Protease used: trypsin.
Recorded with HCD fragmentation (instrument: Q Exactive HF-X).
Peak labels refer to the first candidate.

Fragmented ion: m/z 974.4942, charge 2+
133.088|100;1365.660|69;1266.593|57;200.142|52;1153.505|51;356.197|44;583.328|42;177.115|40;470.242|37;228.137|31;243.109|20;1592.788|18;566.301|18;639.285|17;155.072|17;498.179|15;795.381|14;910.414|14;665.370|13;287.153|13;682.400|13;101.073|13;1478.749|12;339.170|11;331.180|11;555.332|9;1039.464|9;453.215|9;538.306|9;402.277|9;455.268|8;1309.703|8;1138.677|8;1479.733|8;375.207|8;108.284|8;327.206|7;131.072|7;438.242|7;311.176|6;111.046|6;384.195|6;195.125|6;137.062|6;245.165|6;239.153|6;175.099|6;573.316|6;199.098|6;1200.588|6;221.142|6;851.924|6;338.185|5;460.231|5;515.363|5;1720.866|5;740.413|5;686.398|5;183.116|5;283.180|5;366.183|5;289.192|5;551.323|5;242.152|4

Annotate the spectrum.
mz,ion
101.073,imm(Q)
200.142,a2
228.137,b2
242.152,IQ internal
327.206,NIV internal
338.185,b3-H2O
339.170,b3-NH3
356.197,b3
453.215,b4-NH3
455.268,QNIV internal
470.242,b4
555.332,a5
566.301,b5-NH3
583.328,b5
639.285,y6
665.370,b6-NH3
682.400,b6
795.381,y7
851.924,y15-H2O++
910.414,y8
1039.464,y9
1153.505,y10
1266.593,y11
1309.703,b11
1365.660,y12
1478.749,y13
1592.788,y14
1720.866,y15

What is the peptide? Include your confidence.
NIQNIVINEDRPFGGDF, probability 0.99

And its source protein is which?
TIGR00282 family metallophosphoesterase (MX635_06760, A0AAW8RAV4, Carnobacterium divergens), residues 252 to 268.

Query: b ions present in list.
b2, b3, b4, b5, b6 and b11.